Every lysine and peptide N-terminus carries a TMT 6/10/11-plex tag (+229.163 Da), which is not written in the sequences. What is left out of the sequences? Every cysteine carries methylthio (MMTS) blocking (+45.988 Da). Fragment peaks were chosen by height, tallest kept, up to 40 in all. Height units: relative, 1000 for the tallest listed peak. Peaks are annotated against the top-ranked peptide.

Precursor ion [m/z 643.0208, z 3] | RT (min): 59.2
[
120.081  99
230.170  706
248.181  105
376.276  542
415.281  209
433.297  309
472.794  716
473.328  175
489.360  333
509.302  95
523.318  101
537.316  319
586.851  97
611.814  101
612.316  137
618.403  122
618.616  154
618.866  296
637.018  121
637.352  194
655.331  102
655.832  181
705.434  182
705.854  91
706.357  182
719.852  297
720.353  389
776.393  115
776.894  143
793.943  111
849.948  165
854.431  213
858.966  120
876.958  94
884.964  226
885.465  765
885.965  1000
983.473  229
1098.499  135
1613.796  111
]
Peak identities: 472.794 b4^2, 230.170 cleaved tag, 376.276 y1, 720.353 b8^2 M+1, 489.360 y2, 537.316 b5^2, 719.852 b8^2, 983.473 y6, 854.431 y5, 415.281 b3^2, 637.352 parent-NH3^3, 705.434 y4, 776.894 b9^2 M+1, 612.316 b6^2 M+1, 1098.499 y7, 618.403 y3, 637.018 parent-H2O^3, 776.393 b9^2, 655.331 b7^2, 611.814 b6^2
Shortlist: {"KLEDECSELK": 0.99}
Modified residues: only the fixed ones
Elemental formula: C74[13C]12H146N15[15N]3O26S2
Precursor error: -0.3 ppm
Intensity explained: 54%
Cleavages seen: 7 of 9
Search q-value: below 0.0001
Residues whose order the peaks leave open: K1-E3

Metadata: The sample was obtained from Mus musculus. Recorded for this sample: strain: C57BL/6J; material: quadriceps muscle; extract: TiO2 phosphopeptide enrichment (acetyl-lysine flow-through); sex: female; mixed groups: young, aged, aged + Corylin, pooled reference. The proteins were cleaved with trypsin. Note that the instrument was Orbitrap Fusion Lumos.